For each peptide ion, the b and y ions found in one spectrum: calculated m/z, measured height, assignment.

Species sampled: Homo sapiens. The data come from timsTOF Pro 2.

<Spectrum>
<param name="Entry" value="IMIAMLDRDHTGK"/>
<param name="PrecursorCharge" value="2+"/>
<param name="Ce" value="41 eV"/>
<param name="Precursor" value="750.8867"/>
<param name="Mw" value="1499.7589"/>
<MZ>245.1318 305.1819 358.2159 429.2530 560.2935 673.3776 713.3689 828.3959 941.4799 1059.5326 1072.5204 1143.5575 1196.5914 1256.6416 1387.6821</MZ>
<abundance>46 40 49 47 37 59 100 38 31 17 40 43 21 35 41</abundance>
<annotation>"b2" "y3" "b3" "b4" "b5" "b6" "y6" "y7" "y8" "b9" "y9" "y10" "b10" "y11" "y12"</annotation>
</Spectrum>

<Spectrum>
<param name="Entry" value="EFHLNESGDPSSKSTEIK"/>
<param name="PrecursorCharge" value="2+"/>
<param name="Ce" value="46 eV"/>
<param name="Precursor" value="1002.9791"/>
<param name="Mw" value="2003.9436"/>
<MZ>527.2612 770.3468 976.5309 1029.4272 1235.6113 1300.5441</MZ>
<abundance>71 50 10 38 100 17</abundance>
<annotation>"b4" "b6" "y9" "b9" "y12" "b12"</annotation>
</Spectrum>

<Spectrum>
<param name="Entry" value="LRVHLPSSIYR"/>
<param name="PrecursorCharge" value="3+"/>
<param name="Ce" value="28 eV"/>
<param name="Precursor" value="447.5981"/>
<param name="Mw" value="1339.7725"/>
<MZ>310.2056 361.6952 369.2609 418.2372 502.3060 506.3198 538.2984 619.4039 625.3304 722.3832 835.4672</MZ>
<abundance>54 72 54 6 38 100 57 50 74 88 42</abundance>
<annotation>"b5(2+)" "y6(2+)" "b3" "y7(2+)" "b9(2+)" "b4" "y4" "b5" "y5" "y6" "y7"</annotation>
</Spectrum>

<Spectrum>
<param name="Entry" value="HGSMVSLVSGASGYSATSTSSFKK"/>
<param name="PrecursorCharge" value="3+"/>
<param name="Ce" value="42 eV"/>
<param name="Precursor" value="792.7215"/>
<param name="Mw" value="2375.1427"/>
<MZ>406.2102 413.1602 478.2369 509.3082 512.2286 513.7555 522.2720 596.3402 599.2606 603.8037 632.3144 667.3139 697.3879 712.3447 739.8597 783.3757 784.4199 811.4131 832.9099 885.4677 898.4451 955.4666 956.5048 1026.5037 1043.5367 1113.5358 1115.5259 1170.5571 1206.6001 1263.6216 1333.6205 1350.6536 1478.7122 1565.7441</MZ>
<abundance>63 31 57 39 50 76 69 52 70 7 46 65 43 57 8 100 64 17 39 46 68 79 28 41 57 20 17 14 74 45 37 44 19 20</abundance>
<annotation>"b8(2+)" "b4" "b10(2+)" "y4" "b5" "b11(2+)" "y10(2+)" "y5" "b6" "y11(2+)" "y12(2+)" "b14(2+)" "y6" "b7" "y15(2+)" "y16(2+)" "y7" "b8" "y17(2+)" "y8" "b9" "b10" "y9" "b11" "y10" "b12" "b23(2+)" "b13" "y11" "y12" "b14" "y13" "y15" "y16"</annotation>
</Spectrum>

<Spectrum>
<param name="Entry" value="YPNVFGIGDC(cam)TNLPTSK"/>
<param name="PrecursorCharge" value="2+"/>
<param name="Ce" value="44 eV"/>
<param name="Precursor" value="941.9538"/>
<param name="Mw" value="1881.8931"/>
<MZ>335.1925 375.1663 432.2453 545.3293 920.4506 1035.4775 1092.4990 1123.4877 1205.5830 1262.6045</MZ>
<abundance>39 40 57 100 17 44 30 32 51 21</abundance>
<annotation>"y3" "b3" "y4" "y5" "y8" "y9" "y10" "b10" "y11" "y12"</annotation>
</Spectrum>

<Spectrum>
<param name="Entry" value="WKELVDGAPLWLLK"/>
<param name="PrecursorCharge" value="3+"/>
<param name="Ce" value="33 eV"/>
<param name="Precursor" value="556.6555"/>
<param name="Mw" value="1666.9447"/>
<MZ>260.1969 373.2809 385.2522 557.3082 559.3602 656.3766 672.4443 769.4971 771.4036 840.5342 897.5557 1012.5826</MZ>
<abundance>33 25 43 31 37 28 50 100 16 31 35 29</abundance>
<annotation>"y2" "y3" "y6(2+)" "b4" "y4" "b5" "y5" "y6" "b6" "y7" "y8" "y9"</annotation>
</Spectrum>

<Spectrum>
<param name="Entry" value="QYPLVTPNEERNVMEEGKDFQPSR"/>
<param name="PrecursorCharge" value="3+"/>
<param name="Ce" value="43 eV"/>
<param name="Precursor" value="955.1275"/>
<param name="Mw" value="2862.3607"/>
<MZ>292.1292 359.2037 502.2660 601.3344 634.3307 702.3821 877.4526 934.4741 1063.5167 1081.5002 1132.0240 1181.5582 1238.1002 1286.6267</MZ>
<abundance>73 55 53 61 67 57 10 100 45 90 89 76 72 88</abundance>
<annotation>"b2" "y3" "b4" "b5" "y5" "b6" "y7" "y8" "y9" "y18(2+)" "y19(2+)" "y20(2+)" "y21(2+)" "y22(2+)"</annotation>
</Spectrum>

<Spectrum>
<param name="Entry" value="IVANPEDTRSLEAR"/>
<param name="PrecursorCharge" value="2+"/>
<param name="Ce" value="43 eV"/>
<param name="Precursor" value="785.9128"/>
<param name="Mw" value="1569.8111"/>
<MZ>246.1561 624.3351 832.4636 947.4905 1325.6696</MZ>
<abundance>79 83 100 67 79</abundance>
<annotation>"y2" "b6" "y7" "y8" "b12"</annotation>
</Spectrum>

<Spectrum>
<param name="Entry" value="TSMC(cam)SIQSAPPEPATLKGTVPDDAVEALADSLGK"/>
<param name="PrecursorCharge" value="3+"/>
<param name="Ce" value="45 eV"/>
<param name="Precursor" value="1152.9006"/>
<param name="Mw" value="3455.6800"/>
<MZ>480.1581 680.2742 700.8488 808.3328 895.3648 903.4782 966.4019 1029.0057 1084.5759 1197.6235 1246.1499 1281.6685 1325.1846 1389.2139 1400.6903</MZ>
<abundance>59 63 100 47 64 64 59 67 71 62 66 80 65 25 61</abundance>
<annotation>"b4" "b6" "y14(2+)" "b7" "b8" "y9" "b9" "b20(2+)" "y22(2+)" "y24(2+)" "y25(2+)" "y26(2+)" "y27(2+)" "y28(2+)" "y14"</annotation>
</Spectrum>